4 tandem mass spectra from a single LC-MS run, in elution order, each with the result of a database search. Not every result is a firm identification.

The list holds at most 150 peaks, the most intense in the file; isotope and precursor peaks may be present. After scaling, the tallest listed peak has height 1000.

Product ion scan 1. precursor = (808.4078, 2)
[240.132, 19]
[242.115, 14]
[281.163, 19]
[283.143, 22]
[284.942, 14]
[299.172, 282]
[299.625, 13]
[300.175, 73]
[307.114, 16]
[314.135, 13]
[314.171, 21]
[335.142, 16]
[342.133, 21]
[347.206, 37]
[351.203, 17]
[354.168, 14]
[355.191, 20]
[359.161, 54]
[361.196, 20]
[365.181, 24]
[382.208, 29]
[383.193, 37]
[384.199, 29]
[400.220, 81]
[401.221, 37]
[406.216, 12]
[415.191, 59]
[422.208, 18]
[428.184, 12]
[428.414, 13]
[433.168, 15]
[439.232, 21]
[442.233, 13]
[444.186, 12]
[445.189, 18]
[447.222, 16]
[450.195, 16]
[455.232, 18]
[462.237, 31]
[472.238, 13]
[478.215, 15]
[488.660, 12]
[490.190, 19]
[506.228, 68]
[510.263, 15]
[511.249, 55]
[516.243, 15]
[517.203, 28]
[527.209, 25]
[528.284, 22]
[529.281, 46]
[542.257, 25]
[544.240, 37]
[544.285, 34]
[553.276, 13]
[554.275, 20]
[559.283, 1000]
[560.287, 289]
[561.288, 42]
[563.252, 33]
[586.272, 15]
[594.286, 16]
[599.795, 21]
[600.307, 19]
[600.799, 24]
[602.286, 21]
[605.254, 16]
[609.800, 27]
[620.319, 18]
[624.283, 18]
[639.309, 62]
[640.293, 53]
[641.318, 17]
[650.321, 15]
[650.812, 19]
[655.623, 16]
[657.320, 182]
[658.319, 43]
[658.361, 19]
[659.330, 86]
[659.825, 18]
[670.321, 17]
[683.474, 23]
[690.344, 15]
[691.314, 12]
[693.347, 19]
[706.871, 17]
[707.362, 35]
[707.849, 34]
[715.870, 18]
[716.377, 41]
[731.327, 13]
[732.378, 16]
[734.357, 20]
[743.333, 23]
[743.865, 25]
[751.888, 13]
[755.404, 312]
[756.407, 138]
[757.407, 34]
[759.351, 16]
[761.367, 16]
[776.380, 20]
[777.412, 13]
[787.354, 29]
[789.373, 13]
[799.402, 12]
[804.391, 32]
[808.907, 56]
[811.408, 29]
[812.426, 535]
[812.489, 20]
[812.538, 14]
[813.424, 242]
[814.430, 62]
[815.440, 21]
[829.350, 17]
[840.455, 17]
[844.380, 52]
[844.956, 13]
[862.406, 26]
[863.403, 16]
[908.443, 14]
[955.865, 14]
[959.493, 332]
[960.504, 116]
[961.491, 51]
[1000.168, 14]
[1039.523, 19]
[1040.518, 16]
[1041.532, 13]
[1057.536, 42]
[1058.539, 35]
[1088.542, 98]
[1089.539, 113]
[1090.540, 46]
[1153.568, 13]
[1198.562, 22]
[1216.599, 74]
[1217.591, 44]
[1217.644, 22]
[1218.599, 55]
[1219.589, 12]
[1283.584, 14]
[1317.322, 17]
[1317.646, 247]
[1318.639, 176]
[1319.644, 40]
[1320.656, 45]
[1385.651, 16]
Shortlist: {"NAITQEFGPVPDTAR": "firm"}
Chemical formula: C70H110N20O24; Neutral mass: 1614.801 Da
Marked peaks:
* 347.206 = y3+ +TAR
* 462.237 = y4+ +D
* 559.283 = y5+ +P
* 658.361 = y6+ +V
* 755.404 = y7+ +P
* 812.426 = y8+ +G
* 959.493 = y9+ +F
* 1088.542 = y10+ +E
* 1216.599 = y11+ +Q
* 1317.646 = y12+ +T
* 659.330 = y12++
* 715.870 = y13++ +I
* 299.172 = b3+ +NAI
* 400.220 = b4+ +T
* 528.284 = b5+ +Q
* 657.320 = b6+ +E
* 804.391 = b7+ +F
* 1057.536 = b10+ +GPV
* 542.257 = y5-NH3+
* 641.318 = y6-NH3+
* 599.795 = y11-H2O++
* 650.321 = y12-H2O++
* 650.812 = y12-NH3++
* 706.871 = y13-H2O++
* 707.362 = y13-NH3++
* 281.163 = b3-H2O+
* 382.208 = b4-H2O+
* 383.193 = b4-NH3+
* 510.263 = b5-H2O+
* 511.249 = b5-NH3+
* 639.309 = b6-H2O+
* 640.293 = b6-NH3+
* 787.354 = b7-NH3+
* 844.380 = b8-NH3+
* 1039.523 = b10-H2O+
* 799.402 = p-H2O++
* 314.135 = int. PDT
* 351.203 = int. GPVP
* 401.221 = int. FGPV
* 472.238 = int. ITQE
* 506.228 = int. TQEF
* 300.175 = b3+ isotope
* 560.287 = y5+ isotope
* 561.288 = y5+ 2nd isotope
* 658.319 = b6+ isotope
* 756.407 = y7+ isotope
* 757.407 = y7+ 2nd isotope
* 813.424 = y8+ isotope
* 814.430 = y8+ 2nd isotope
* 815.440 = y8+ 3rd isotope
* 960.504 = y9+ isotope
* 1040.518 = b10-H2O+ isotope
* 1058.539 = b10+ isotope
* 1089.539 = y10+ isotope
* 1090.540 = y10+ 2nd isotope
* 1318.639 = y12+ isotope
* 1319.644 = y12+ 2nd isotope
* 1320.656 = y12+ 3rd isotope

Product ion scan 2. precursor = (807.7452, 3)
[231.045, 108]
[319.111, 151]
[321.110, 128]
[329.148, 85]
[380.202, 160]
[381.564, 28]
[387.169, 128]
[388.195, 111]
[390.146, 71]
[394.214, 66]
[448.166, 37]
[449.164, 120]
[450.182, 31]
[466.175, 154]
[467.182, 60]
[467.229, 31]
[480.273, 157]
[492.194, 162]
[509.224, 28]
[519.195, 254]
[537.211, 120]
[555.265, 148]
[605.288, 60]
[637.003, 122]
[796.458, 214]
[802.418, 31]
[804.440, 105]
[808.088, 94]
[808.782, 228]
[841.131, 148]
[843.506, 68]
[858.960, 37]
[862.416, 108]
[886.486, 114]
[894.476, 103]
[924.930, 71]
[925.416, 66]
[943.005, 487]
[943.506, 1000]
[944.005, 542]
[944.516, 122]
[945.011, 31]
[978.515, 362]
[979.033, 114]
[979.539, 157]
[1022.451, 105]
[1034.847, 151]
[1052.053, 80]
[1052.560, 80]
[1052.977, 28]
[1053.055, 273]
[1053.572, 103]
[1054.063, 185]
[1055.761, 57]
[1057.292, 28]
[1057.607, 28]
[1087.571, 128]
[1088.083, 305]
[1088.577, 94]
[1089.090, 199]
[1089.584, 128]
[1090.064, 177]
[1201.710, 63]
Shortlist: {"SC(+57.02)AFAPADVTSEKDVQAALTLAR": "good"}
Chemical formula: C103H169N29O36S; Neutral mass: 2420.214 Da
Marked peaks:
* 843.506 = y8+
* 1057.607 = y10+ +DV
* 858.960 = y16++
* 894.476 = y17++ +A
* 943.005 = y18++ +P
* 978.515 = y19++ +A
* 1052.053 = y20++ +F
* 1087.571 = y21++ +A
* 319.111 = b3+ +SC(+57.02)A
* 466.175 = b4+ +F
* 537.211 = b5+ +A
* 924.930 = b18++
* 448.166 = b4-H2O+
* 519.195 = b5-H2O+
* 450.182 = int. C(+57.02)AFA
* 467.182 = b4+ isotope
* 943.506 = y18++ isotope
* 944.005 = y18++ 2nd isotope
* 1052.560 = y20++ isotope

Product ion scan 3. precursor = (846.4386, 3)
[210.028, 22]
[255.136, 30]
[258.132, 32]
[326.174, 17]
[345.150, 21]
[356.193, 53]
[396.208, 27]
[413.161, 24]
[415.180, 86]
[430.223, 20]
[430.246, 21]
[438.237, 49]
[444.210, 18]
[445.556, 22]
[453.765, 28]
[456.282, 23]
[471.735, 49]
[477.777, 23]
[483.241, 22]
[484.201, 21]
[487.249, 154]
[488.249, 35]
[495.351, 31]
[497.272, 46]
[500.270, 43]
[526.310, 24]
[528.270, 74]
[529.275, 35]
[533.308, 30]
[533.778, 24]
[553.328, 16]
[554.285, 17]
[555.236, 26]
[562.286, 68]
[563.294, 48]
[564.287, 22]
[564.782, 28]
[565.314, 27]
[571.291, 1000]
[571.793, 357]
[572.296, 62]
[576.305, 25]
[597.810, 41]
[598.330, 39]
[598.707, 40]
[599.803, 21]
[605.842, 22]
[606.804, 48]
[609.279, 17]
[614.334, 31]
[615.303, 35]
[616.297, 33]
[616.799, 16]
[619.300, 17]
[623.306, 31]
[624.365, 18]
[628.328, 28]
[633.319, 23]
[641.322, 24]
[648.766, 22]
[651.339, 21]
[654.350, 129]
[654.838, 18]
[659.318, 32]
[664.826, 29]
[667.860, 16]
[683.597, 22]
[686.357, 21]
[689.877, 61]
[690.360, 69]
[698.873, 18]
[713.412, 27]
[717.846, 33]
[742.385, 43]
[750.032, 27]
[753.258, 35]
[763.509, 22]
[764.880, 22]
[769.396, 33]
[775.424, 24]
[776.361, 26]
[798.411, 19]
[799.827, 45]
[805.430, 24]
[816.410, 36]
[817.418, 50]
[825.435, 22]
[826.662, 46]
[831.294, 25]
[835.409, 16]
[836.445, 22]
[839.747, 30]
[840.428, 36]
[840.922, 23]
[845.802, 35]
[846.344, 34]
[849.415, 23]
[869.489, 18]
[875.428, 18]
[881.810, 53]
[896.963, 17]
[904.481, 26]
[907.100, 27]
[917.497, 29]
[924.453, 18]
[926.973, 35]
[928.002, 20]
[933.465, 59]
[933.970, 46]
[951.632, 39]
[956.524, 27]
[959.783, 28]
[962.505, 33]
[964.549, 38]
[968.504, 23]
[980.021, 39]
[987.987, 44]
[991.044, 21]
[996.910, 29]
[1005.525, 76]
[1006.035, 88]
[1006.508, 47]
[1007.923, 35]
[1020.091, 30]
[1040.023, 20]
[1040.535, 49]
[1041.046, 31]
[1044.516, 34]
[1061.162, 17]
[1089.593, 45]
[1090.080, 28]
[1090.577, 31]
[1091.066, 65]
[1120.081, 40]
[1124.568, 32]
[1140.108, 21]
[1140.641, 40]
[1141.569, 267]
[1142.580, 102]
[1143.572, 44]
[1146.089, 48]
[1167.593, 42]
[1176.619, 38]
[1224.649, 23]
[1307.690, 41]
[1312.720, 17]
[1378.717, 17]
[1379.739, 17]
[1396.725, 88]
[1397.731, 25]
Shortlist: {"ADLDISAPKVDISAPDLSIEGPEGK": "good"}
Chemical formula: C110H181N27O41; Neutral mass: 2536.294 Da
Marked peaks:
* 430.223 = y4+
* 487.249 = y5+ +G
* 616.297 = y6+ +E
* 816.410 = y8+ +SI
* 1044.516 = y10+ +DL
* 1141.569 = y11+ +P
* 571.291 = y11++
* 606.804 = y12++ +A
* 1005.525 = y20++
* 415.180 = b4+
* 528.270 = b5+ +I
* 615.303 = b6+ +S
* 1396.725 = b14+
* 698.873 = b14++
* 1167.593 = b23++
* 356.193 = y7-H2O++
* 798.411 = y8-H2O+
* 1124.568 = y11-NH3+
* 562.286 = y11-H2O++
* 597.810 = y12-H2O++
* 641.322 = y13-H2O++
* 917.497 = y18-H2O++
* 1224.649 = y24-H2O++
* 497.272 = b10-NH3++
* 554.285 = b11-H2O++
* 1307.690 = b13-H2O+
* 654.350 = b13-H2O++
* 654.838 = b13-NH3++
* 1378.717 = b14-H2O+
* 689.877 = b14-H2O++
* 690.360 = b14-NH3++
* 500.270 = a5+
* 840.428 = p-H2O+++
* 326.174 = int. PDL
* 456.282 = int. KVDI
* 488.249 = y5+ isotope
* 529.275 = b5+ isotope
* 571.793 = y11++ isotope
* 572.296 = y11++ 2nd isotope
* 1006.035 = y20++ isotope
* 1142.580 = y11+ isotope
* 1397.731 = b14+ isotope

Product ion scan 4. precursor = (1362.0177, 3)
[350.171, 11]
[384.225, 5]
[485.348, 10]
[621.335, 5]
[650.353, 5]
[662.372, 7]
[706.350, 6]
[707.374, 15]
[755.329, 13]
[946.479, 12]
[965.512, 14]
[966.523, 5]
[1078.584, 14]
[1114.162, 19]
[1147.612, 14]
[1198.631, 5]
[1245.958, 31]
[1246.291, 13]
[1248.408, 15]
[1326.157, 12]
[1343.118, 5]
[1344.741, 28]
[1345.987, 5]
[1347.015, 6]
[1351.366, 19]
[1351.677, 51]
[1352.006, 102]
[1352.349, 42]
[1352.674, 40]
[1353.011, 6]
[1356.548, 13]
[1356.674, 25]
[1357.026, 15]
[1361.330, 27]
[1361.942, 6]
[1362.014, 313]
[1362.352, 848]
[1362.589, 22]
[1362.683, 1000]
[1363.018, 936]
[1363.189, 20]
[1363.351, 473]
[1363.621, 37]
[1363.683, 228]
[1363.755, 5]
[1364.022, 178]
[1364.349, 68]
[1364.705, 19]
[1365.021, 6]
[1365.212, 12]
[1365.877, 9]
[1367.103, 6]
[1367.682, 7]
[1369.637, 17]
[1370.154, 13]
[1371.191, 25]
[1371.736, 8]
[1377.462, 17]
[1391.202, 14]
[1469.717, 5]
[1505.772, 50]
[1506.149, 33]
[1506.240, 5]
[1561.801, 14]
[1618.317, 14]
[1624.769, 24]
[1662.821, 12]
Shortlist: {"YSVWIGGSILASLSTFQQMWISKQEYDEAGPSIVHR": "tentative"}
Neutral mass: 4083.031 Da
Marked peaks:
* 965.512 = y9+
* 350.171 = b3+ +YSV
* 706.350 = b6+ +WIG
* 1147.612 = b11+
* 1356.674 = b24++
* 1624.769 = b28++
* 1362.014 = p+++
* 966.523 = y9+ isotope
* 1362.352 = p+++ isotope
* 1362.683 = p+++ 2nd isotope
* 1363.018 = p+++ 3rd isotope

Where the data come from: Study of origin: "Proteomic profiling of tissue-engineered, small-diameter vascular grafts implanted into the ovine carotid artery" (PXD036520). Sample from Ovis aries. Protein digestion was performed with trypsin. The instrument was timsTOF Pro.